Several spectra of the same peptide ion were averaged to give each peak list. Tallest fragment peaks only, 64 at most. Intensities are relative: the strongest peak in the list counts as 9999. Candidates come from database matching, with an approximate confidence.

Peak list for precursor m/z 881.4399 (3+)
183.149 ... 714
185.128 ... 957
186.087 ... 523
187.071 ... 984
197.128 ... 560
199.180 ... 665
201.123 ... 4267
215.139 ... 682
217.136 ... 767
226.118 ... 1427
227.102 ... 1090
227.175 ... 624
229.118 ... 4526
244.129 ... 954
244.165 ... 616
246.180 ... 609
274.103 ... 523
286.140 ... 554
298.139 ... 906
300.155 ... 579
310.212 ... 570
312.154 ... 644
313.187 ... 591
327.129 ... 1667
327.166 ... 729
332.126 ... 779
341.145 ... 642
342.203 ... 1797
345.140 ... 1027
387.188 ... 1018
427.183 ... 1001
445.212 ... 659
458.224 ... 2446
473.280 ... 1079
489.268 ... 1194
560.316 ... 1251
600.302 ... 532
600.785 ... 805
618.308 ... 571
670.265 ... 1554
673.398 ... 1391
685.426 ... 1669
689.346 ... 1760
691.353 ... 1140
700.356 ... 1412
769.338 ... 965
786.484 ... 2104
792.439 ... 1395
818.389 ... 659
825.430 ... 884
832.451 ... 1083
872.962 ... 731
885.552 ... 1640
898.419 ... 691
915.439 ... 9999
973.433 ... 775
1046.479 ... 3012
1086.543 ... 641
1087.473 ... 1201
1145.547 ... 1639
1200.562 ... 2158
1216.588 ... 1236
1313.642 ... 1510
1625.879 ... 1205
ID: DLLCDPQTSGGLLLAVMPEAENEVK - 99%
PTMs: none; Molecular formula: C113H188N28O40S2; Monoisotopic mass: 2641.2979 Da; Explained intensity: 61%; Bonds covered: 16 of 24; Protein: Selenide, water dikinase (selD, P16456); Position in protein: 294-318
Identified fragments: 185.128 (internal-LA), 199.180 (internal-LL-CO), 201.123 (a2), 226.118 (internal-PQ), 227.102 (internal-PE), 227.175 (internal-LL), 229.118 (b2), 246.180 (y2), 298.139 (internal-PEA), 327.166 (internal-PQT), 332.126 (internal-LCD), 341.145 (internal-DPQ), 342.203 (b3), 427.183 (internal-PEAE), 445.212 (b4), 458.224 (y8++), 489.268 (y4), 600.302 (y5-H2O), 618.308 (y5), 670.265 (internal-PEAENE), 689.346 (y6), 818.389 (y7), 898.419 (y8-NH3), 915.439 (y8), 973.433 (b9), 1046.479 (y9), 1087.473 (b11), 1145.547 (y10), 1200.562 (b12), 1216.588 (y11), 1313.642 (b13)

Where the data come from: In terms of species, the sample is from Escherichia coli. The spectra were recorded with HCD fragmentation.